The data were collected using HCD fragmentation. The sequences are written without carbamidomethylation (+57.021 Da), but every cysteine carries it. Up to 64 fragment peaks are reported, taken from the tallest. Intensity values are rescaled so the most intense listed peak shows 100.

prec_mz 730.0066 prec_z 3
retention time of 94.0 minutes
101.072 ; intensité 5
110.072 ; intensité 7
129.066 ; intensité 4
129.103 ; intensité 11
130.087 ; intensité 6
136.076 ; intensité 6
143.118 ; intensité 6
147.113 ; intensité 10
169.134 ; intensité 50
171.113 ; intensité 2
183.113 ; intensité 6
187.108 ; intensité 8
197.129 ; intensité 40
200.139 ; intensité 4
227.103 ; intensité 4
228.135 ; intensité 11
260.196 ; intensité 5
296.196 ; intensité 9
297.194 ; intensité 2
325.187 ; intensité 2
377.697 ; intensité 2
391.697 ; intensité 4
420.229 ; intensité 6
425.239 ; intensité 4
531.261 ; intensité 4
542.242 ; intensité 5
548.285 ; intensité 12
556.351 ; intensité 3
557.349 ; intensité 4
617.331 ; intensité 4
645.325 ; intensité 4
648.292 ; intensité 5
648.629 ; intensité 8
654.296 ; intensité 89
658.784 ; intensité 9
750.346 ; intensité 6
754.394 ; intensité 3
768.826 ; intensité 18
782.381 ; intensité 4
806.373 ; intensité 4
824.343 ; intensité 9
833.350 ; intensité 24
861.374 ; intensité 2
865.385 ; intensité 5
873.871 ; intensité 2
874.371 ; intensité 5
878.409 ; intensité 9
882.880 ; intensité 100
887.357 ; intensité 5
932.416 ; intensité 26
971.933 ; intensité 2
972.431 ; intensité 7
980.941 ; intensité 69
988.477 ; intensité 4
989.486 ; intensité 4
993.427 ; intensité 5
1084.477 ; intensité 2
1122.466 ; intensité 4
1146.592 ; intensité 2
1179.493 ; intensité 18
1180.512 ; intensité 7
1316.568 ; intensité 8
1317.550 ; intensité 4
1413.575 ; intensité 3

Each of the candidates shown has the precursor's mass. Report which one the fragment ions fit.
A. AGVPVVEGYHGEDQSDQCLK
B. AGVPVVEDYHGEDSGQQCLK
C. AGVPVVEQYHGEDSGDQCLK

AGVPVVEGYHGEDQSDQCLK, labeled A.

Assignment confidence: 0.99
Assigned peaks: y15++ (882.880), y17+++ (654.296), y17++ (980.941), internal-VP-CO (169.134), internal-VP (197.129), y16++ (932.416), y14++ (833.350), y13++ (768.826), y10+ (1179.493), y4+ (548.285), b3+ (228.135), y1-H2O+ (129.103), y1+ (147.113), internal-VPV (296.196), y14-H2O++ (824.343), y7+ (878.409), y11++ (658.784), y11+ (1316.568), H immonium (110.072), y17-NH3++ (972.431), y3+ (420.229), Y immonium (136.076), y6+ (750.346), y1-NH3+ (130.087), y15-NH3++ (874.371), y8+ (993.427), a2+ (101.072), y2+ (260.196), internal-PVVE (425.239), b2+ (129.066), y9+ (1122.466), internal-PVVEGY (645.325), y4-NH3+ (531.261), a3+ (200.139), y17-H2O++ (971.933), y7-NH3+ (861.374), a4+ (297.194), y15-H2O++ (873.871), b4+ (325.187)